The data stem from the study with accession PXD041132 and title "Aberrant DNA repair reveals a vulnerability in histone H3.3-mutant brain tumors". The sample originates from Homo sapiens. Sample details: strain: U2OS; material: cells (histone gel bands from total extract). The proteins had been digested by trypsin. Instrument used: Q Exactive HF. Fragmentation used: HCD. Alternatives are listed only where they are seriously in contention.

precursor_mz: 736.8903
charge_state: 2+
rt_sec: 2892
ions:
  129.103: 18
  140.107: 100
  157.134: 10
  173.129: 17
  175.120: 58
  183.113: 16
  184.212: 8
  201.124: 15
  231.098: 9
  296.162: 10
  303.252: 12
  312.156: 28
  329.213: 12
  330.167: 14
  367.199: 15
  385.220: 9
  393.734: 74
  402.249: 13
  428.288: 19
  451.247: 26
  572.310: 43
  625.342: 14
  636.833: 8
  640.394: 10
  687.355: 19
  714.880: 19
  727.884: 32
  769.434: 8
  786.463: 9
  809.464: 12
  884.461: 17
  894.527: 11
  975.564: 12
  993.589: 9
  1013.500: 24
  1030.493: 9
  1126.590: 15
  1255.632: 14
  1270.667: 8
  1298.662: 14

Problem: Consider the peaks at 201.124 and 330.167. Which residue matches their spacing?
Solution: That is a gap of 129.043, so it matches glutamate (E) (residue mass 129.043).

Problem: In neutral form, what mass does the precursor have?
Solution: That works out to 1471.766 Da: (m/z − 1.00728) × 2.

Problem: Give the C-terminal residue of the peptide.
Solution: It is arginine (R).

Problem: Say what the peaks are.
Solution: 175.120 y1; 402.249 y3; 786.463 y6; 393.734 y6^2; 451.247 y7^2; 572.310 y9^2; 636.833 y10^2; 687.355 y11^2; 201.124 b2; 330.167 b3; 1298.662 b11; 385.220 y3-NH3; 640.394 y5-NH3; 769.434 y6-NH3; 884.461 y7-NH3; 1013.500 y8-NH3; 1126.590 y9-NH3; 1255.632 y10-NH3; 183.113 b2-H2O; 312.156 b3-H2O; 173.129 a2; 1270.667 a11; 727.884 precursor-H2O^2; 231.098 internal-TE

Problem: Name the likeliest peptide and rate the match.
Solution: VTELEDEVRNLR
Certainty: very strong

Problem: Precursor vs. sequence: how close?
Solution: The calculated m/z comes out at 736.8888, for an error of +2.0 ppm.

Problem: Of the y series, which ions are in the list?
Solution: y1, y3, y6, y7, y9, y10 and y11.

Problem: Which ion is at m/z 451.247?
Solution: The peak at m/z 451.247 is assigned to y7^2, which represents the last 7 residues (DEVRNLR), charge 2+.